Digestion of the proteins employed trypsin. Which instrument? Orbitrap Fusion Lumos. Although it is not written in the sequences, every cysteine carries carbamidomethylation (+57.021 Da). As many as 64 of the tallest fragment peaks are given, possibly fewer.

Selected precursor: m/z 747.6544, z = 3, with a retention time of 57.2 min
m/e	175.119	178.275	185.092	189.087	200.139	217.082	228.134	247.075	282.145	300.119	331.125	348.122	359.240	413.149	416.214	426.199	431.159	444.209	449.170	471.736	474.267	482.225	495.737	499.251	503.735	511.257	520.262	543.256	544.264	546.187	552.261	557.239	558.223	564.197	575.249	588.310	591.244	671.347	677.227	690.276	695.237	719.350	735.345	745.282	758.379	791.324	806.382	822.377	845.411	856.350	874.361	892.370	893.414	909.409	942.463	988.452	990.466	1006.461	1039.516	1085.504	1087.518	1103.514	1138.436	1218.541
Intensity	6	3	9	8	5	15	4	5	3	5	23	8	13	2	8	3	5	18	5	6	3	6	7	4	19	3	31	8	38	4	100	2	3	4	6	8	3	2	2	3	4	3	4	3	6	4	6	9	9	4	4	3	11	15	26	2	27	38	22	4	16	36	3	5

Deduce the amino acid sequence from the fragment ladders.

The 3+ precursor ion, m/z 747.6544, has neutral mass 2239.941 Da.

y series, read from the C-terminus, starting from water plus a proton (19.018):
y1 175.119: +156.101 = R
y3 359.240: +184.121 = a gap that fits A + L/I (order open)
y4 474.267: +115.027 = D
y5 588.310: +114.043 = N
y6 735.345: +147.035 = M(+15.99)
y7 822.377: +87.032 = S
y8 909.409: +87.032 = S
y9 1006.461: +97.052 = P
y10 1103.514: +97.053 = P
y11 1218.541: +115.027 = D
Taking the last y ion from MH+ leaves 1022.41 = an unassigned stretch

From a start of one proton (1.007), the b ions read from the N-terminal end:
b2 217.082: +216.075 = a gap that fits D + T, or E + S (order open)
b3 331.125: +114.043 = N
b4 444.209: +113.084 = L/I
b5 575.249: +131.040 = M
b6 690.276: +115.027 = D
b7 791.324: +101.048 = T
b8 892.370: +101.046 = T
b10 1138.436: +246.066 = a gap that fits D + M (order open)

Between the cleavages of b 892.370 and y 1218.541, by the precursor mass: 131.04 = M

Putting the steps together: [216.075 Da]NLMDTTMDPPSSM[Oxidation]ND[184.121 Da]R. This is not a full sequence. Read L as L or I.

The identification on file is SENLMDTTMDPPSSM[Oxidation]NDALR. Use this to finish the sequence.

Gap 216.075 -> SE (216.075)
Gap 184.121 -> AL (184.121)
The whole peptide comes to 2239.940 Da, against 2239.941 measured.

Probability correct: 99%
Peak identities: 175.12 -> y1, 185.09 -> internal PS, 189.09 -> a2, 200.14 -> internal NL-28, 217.08 -> b2, 228.13 -> internal NL, 247.08 -> internal MD, 282.15 -> internal PPS, 331.13 -> b3, 348.12 -> internal MDT, 359.24 -> y3, 416.21 -> a4, 426.20 -> b4-18, 444.21 -> b4, 449.17 -> internal MDTT, 471.74 -> y9-64^2, 474.27 -> y4, 503.74 -> y9^2, 520.26 -> y10-64^2, 543.26 -> y10-18^2, 552.26 -> y10^2, 557.24 -> b5-18, 558.22 -> b5-17, 575.25 -> b5, 588.31 -> y5, 671.35 -> y6-64, 690.28 -> b6, 735.35 -> y6, 758.38 -> y7-64, 791.32 -> b7, 822.38 -> y7, 845.41 -> y8-64, 874.36 -> b8-18, 892.37 -> b8, 909.41 -> y8, 942.46 -> y9-64, 988.45 -> y9-18, 1006.46 -> y9, 1039.52 -> y10-64, 1085.50 -> y10-18, 1103.51 -> y10, 1138.44 -> b10, 1218.54 -> y11